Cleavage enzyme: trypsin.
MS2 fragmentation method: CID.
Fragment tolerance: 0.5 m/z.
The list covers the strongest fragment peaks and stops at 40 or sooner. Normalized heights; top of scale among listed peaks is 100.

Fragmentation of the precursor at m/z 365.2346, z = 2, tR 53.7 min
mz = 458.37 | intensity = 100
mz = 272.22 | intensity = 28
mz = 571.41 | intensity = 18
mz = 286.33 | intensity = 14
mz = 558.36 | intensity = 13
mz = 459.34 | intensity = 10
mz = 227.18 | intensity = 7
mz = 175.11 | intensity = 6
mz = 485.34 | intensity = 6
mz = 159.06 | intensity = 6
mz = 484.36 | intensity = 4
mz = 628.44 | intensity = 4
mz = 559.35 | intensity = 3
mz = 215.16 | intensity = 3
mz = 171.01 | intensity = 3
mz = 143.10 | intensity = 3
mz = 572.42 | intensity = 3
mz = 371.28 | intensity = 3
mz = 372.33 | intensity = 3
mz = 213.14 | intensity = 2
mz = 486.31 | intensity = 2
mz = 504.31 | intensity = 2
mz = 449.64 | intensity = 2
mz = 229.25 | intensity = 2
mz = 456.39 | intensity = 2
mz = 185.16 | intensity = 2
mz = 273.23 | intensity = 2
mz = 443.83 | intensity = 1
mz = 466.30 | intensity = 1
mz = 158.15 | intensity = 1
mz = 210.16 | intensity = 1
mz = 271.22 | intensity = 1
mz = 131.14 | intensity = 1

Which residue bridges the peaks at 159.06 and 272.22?
The difference is 113.16, which corresponds to leucine or isoleucine (L/I), residue mass 113.08.

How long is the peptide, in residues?
7 residues long.

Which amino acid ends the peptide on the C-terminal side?
Arginine (R)

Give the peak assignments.
a2 (131.14), b2 (159.06), y1 (175.11), b3 (272.22), y5^2 (286.33), b4 (371.28), y4 (458.37), y4 M+1 (459.34), b5-H2O (466.30), b5 (484.36), y5 (571.41), y5 M+1 (572.42), y6 (628.44)

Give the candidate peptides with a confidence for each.
TGIVLAR
Confidence in the match: very strong, 99%

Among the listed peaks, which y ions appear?
y1, y4, y5 and y6.

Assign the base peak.
The ion y4 accounts for m/z 458.37: the last 4 residues (VLAR), charge 1+.

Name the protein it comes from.
TIGR01777 family protein (B9G79_08150, A0A1Z3N7W3, Bdellovibrio bacteriovorus), residues 162 to 168.